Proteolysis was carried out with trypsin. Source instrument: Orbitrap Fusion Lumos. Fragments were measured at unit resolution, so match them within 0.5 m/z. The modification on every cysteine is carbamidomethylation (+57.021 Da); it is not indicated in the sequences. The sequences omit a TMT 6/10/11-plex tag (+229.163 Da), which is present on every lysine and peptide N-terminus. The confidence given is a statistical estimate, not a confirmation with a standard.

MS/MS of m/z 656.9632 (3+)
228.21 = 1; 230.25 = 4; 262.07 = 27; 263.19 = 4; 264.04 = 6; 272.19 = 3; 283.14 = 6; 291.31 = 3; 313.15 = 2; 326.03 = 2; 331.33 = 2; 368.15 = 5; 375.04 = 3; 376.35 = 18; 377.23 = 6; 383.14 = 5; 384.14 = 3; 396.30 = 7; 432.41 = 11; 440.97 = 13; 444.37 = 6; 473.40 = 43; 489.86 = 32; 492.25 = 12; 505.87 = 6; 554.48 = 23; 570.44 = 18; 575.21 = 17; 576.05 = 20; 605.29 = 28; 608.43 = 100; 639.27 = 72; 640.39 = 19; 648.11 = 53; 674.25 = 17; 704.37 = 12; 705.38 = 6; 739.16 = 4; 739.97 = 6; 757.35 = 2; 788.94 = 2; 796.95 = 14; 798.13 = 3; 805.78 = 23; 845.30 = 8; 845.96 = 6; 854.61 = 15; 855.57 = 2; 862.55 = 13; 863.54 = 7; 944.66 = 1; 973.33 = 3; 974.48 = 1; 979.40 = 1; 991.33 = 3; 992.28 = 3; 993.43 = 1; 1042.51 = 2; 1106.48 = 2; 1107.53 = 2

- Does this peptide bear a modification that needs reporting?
  Yes, the peptide has phosphorylation on S4.

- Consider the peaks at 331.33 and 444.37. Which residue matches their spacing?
  Measured gap 113.04 versus residue mass 113.08: a match to leucine or isoleucine (L/I).

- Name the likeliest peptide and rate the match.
  TLHS[Phospho]DDEGTVLDDSR, probable, 90%; else T[Phospho]LHSDDEGTVLDDSR, unlikely, 10%

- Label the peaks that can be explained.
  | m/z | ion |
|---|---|
| 262.07 | y2 |
| 291.31 | b3^2+ |
| 326.03 | b4-H3PO4^2+ |
| 331.33 | b1 |
| 383.14 | b5-H3PO4^2+ |
| 440.97 | b6-H3PO4^2+ |
| 444.37 | b2 |
| 489.86 | b6^2+ |
| 492.25 | y4 |
| 554.48 | b7^2+ |
| 605.29 | y5 |
| 674.25 | b10-H2O^2+ or b10-NH3^2+ |
| 704.37 | y6 |
| 705.38 | y6 isotope |
| 796.95 | b12^2+ |
| 854.61 | b13^2+ |
| 862.55 | y8 |
| 991.33 | y9 |
| 1106.48 | y10 |

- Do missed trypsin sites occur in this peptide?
  No missed sites.

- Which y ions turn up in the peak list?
  y2, y4, y5, y6, y8, y9 and y10.